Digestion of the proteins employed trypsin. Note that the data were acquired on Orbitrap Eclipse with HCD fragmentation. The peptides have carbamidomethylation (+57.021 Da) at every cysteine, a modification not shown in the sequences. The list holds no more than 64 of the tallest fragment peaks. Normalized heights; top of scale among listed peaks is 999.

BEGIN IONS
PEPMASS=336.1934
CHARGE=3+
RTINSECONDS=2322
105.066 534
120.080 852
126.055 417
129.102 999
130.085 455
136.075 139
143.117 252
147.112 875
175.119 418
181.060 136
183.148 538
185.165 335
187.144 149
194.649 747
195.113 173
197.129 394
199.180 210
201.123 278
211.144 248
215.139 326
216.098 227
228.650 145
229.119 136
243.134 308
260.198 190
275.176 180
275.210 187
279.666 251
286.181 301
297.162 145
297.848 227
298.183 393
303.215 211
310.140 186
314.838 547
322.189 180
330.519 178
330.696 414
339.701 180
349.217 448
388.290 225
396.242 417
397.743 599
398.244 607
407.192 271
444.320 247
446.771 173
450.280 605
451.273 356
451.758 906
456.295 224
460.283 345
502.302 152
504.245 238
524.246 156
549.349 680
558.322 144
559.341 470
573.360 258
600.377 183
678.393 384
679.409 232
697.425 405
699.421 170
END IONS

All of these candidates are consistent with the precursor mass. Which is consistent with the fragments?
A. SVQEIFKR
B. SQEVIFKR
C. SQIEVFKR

C; SQIEVFKR.

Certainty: secure
Annotation: imm. F at 120.080; y1 at 175.119; b2 at 216.098; y4 2+ at 275.176; y2 at 303.215; parent-NH3 3+ at 330.519; y5-H2O 2+ at 330.696; y5 2+ at 339.701; y6 2+ at 396.242; y3 at 450.280; y7-NH3 2+ at 451.758; y4 at 549.349; y5 at 678.393